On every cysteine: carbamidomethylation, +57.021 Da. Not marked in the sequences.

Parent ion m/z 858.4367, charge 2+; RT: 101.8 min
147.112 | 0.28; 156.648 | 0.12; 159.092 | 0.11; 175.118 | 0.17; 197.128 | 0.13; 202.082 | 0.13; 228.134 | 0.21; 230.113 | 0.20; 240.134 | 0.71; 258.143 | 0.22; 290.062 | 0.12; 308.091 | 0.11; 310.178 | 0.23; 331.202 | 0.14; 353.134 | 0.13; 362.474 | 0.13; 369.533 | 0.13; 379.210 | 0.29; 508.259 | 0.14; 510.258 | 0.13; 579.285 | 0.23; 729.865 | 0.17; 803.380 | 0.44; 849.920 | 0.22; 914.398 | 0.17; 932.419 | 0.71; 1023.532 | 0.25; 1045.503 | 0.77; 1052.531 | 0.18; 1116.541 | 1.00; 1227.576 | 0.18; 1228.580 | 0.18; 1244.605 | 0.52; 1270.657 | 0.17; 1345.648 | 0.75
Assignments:
m/z 175.118: y1+ +R
m/z 379.210: y3+ +GF
m/z 508.259: y4+ +E
m/z 579.285: y5+ +A
m/z 803.380: y7+ +SH
m/z 932.419: y8+ +E
m/z 1045.503: y9+ +L
m/z 1116.541: y10+ +A
m/z 1244.605: y11+ +Q
m/z 1345.648: y12+ +T
m/z 729.865: y13++ +L
m/z 258.143: b3+ +GSL
m/z 914.398: y8-H2O+
m/z 1227.576: y11-NH3+
m/z 240.134: b3-H2O+
m/z 849.920: parent-NH3++
m/z 230.113: internal-TQ
m/z 1228.580: y11-NH3+ 13C
Ranking:
1) GSLLTQALESHAEGFR - high
PTMs: none; Elemental formula: C74H118N22O25; Precursor mass error: -2.9 ppm; Intensity explained: 72%; Backbone bonds with an ion: 11 of 15; Protein: Mannosyl-oligosaccharide glucosidase (MOGS, Q13724); Species: Homo sapiens; Neutral mass: 1714.859 Da; Peptide ends: one end was not made by the enzyme; Order not shown by the fragments: G1-L3, S10-H11, G14-F15

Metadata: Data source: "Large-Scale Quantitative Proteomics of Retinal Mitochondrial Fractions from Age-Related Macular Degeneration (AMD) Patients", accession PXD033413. The biological source of the sample is Homo sapiens. Experimental condition: material: retinal pigment epithelium, organelle-enriched fraction; clinical group: early AMD (Minnesota Grading System stage 2). The proteins were cleaved with trypsin. Instrument of acquisition: Orbitrap Fusion Lumos.